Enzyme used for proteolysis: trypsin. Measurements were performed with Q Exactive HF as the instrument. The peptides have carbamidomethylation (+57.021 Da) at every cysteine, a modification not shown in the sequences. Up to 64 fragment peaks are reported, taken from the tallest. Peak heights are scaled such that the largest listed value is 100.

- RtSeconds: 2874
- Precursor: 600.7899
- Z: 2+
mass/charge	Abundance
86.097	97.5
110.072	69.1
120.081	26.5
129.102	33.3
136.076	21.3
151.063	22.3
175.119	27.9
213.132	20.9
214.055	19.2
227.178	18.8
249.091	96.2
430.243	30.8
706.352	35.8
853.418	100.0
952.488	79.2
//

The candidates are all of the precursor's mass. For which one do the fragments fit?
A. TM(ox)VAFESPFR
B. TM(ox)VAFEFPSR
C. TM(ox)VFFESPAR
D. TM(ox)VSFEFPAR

TM(ox)VFFESPAR, listed as C. Series b and y, matched ions: 4 for A, 4 for B, 6 for C and 4 for D.

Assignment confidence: 0.99
Assignments: 853.418 = y7, 249.091 = b2, 952.488 = y8, 706.352 = y6, 430.243 = y4, 175.119 = y1, 120.081 = imm F